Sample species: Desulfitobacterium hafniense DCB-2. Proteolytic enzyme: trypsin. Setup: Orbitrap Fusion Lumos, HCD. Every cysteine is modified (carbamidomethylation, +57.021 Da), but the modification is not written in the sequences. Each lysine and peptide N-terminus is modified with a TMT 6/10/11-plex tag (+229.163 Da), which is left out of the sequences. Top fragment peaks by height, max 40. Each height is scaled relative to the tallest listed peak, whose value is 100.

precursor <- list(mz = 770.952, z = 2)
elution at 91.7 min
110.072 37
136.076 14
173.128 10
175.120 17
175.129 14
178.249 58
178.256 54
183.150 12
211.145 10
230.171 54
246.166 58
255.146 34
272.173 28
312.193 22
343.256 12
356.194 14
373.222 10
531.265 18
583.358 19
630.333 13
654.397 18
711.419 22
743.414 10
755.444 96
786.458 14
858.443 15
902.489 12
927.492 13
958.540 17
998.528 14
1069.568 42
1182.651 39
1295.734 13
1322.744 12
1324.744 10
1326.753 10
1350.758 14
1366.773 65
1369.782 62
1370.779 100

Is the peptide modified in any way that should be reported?
Negative.

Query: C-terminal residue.
Residue: arginine (R).

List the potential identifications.
LVTAGDTAPLTPR, probability 99%

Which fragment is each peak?
755.444 y7 | 1366.773 b12 | 230.171 cleaved tag | 255.146 y2-NH3 | 272.173 y2 | 312.193 internal PLT | 583.358 y5 | 654.397 y6 | 175.120 y1 | 958.540 b8 | 356.194 y3-NH3 | 998.528 y10 | 786.458 b6 | 927.492 y9 | 343.256 b1 | 373.222 y3

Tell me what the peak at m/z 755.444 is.
m/z 755.444 is y7: the last 7 residues (TAPLTPR), charge 1+.

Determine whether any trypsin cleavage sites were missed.
No.

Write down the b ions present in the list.
b1, b6, b8 and b12.